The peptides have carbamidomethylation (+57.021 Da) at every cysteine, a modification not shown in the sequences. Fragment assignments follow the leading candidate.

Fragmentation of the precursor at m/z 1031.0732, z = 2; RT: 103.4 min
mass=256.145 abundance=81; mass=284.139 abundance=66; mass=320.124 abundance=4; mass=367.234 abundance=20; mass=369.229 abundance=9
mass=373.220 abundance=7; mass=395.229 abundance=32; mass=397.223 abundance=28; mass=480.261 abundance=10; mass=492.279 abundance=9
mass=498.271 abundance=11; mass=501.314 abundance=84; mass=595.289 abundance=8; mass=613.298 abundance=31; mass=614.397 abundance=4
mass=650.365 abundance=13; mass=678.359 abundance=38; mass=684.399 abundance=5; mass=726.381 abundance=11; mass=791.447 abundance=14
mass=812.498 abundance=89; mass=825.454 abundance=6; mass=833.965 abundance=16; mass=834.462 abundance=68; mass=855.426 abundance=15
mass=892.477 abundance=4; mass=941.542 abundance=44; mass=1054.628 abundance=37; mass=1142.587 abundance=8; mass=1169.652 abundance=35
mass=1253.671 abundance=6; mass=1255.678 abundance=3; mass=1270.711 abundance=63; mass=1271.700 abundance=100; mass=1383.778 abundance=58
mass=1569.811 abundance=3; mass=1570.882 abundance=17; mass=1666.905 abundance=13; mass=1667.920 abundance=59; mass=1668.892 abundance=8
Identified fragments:
256.145	int. PW-CO
284.139	int. PW
367.234	a_4
395.229	b_4
397.223	int. LPW
492.279	b_5
498.271	int. PWIT
501.314	y_4
613.298	int. PWITD
614.397	y_5
650.365	a_6
678.359	b_6
726.381	int. PWITDI
791.447	b_7
812.498	y_7
825.454	y_14-NH3 2+
833.965	y_14 2+
892.477	b_8
941.542	y_8
1054.628	y_9
1169.652	y_10
1253.671	y_11-NH3
1270.711	y_11
1383.778	y_12
1666.905	y_14
Candidates:
#1 (pyro)-QLGLPWITDIEPTIPTRK, 0.99
Modifications: cyclisation to pyroglutamate on the N-terminus | Error: +0.6 ppm | Matched intensity: 72% | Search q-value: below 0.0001 | Protein match: Methylthioribulose-1-phosphate dehydratase (MDE1, A0A8S8ZZ09) | Position in protein: 256-273 | Organism: Sordaria macrospora | Stretches of unproven order: Q1-L4, P12-T13, P15-K18

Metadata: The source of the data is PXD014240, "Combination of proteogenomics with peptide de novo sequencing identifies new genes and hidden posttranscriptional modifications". This one is from Sordaria macrospora. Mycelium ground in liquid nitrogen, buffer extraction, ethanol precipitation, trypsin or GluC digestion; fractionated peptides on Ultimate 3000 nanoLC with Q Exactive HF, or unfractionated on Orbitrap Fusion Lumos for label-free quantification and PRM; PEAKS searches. Recorded for this sample: strain: R19027 (wild type); genotype: wild type; genome: PRJNA391581; material: mycelium; time: 7 days; medium: BMM liquid medium; method: trypsin digestion, pH 8. The peptides result from digestion with trypsin.